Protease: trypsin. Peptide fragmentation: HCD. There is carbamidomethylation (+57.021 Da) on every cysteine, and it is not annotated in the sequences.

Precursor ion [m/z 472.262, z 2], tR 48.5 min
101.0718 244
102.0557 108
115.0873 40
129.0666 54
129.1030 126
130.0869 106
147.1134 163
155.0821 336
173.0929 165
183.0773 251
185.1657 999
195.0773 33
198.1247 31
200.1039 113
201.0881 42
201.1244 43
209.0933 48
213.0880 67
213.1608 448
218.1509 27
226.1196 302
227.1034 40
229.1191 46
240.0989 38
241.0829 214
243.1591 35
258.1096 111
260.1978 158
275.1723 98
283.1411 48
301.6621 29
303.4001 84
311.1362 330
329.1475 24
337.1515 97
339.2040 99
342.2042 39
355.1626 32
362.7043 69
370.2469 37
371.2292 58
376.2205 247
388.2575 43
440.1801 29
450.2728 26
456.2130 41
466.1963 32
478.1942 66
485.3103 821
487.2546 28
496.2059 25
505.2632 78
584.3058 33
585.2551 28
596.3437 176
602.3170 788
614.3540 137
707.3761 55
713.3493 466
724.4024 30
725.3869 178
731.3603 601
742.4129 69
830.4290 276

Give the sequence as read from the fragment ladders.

Precursor at m/z 472.262 and 2+, hence neutral mass 942.509 Da.

The y ions, taken from the C-terminus, build up from water plus a proton (19.018):
y1 147.1134: +128.0956 = K
y2 218.1509: +71.0375 = A
y3 275.1723: +57.0214 = G
y4 376.2205: +101.0482 = T
y5 505.2632: +129.0427 = E
y6 602.3170: +97.0538 = P
y7 731.3603: +129.0433 = E
y8 830.4290: +99.0687 = V
The whole peptide (MH+) lies 113.09 above the last y ion, matching L/I

The b ions, taken from the N-terminus, build up from a proton (1.007):
b2 213.1608: +212.1535 = a gap that could be L/I + V
b3 342.2042: +129.0434 = E

IVEPETGAK matches; calculated mass 942.502 Da. Telling L from I takes more than these masses.

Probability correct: 99%
Marked peaks:
101.07 int. GA-CO
102.06 immonium E
129.07 int. GA
129.10 y1-H2O
130.09 y1-NH3
147.11 y1
185.17 a2
201.12 y2-NH3
209.09 int. EP-H2O
213.16 b2
218.15 y2
227.10 int. EP
229.12 int. VE
275.17 y3
301.66 y6++
342.20 b3
376.22 y4
456.21 int. PETGA
487.25 y5-H2O
505.26 y5
584.31 y6-H2O
602.32 y6
713.35 y7-H2O
731.36 y7
830.43 y8
Likely co-fragmented peptide: EAQEPQIK, charge 2, m/z 471.75; its peaks: b2 201.09, y2 260.20, b3 329.15, y3 388.26, y4 485.31, y5 614.35, y6 742.41